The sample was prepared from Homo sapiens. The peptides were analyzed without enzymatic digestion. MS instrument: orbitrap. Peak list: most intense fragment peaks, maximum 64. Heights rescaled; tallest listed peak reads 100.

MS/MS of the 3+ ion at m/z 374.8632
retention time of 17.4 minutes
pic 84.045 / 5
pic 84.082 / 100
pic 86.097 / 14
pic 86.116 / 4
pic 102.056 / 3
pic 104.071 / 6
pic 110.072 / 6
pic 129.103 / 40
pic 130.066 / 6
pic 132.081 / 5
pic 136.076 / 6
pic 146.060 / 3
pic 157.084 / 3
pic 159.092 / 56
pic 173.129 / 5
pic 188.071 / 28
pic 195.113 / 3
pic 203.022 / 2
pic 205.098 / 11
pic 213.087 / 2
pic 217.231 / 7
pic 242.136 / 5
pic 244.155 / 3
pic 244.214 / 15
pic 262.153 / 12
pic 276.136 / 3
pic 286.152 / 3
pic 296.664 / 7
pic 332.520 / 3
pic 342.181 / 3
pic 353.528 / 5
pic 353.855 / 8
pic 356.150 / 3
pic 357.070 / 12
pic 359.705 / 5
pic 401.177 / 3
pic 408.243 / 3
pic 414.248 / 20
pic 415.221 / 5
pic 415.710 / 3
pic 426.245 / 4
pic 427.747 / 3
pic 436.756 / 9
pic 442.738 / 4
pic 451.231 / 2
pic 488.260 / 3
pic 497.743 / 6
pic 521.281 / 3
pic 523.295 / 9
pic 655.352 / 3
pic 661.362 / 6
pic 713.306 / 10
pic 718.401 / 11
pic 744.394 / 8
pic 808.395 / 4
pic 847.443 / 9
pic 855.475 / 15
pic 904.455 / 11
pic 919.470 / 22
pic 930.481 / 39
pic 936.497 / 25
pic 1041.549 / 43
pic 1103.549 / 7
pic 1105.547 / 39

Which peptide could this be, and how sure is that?
KM(ox)ESARKAW 99%

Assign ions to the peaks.
205.098 y1, 718.401 y6, 359.705 y6++, 497.743 y8++, 276.136 b2, 847.443 b7, 930.481 y8-CH4SO, 655.352 b6-CH4SO, 415.221 b7-H2O++, 415.710 b7-NH3++, 451.231 b8-NH3++, 353.528 precursor-CH4SO+++, 84.045 imm E-H2O, 84.082 imm K-NH3, 102.056 imm E, 159.092 imm W

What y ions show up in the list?
y1, y6 and y8.

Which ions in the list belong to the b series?
b2 and b7.

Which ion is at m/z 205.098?
The peak at m/z 205.098 belongs to y1, i.e. the last residue (W), charge 1+.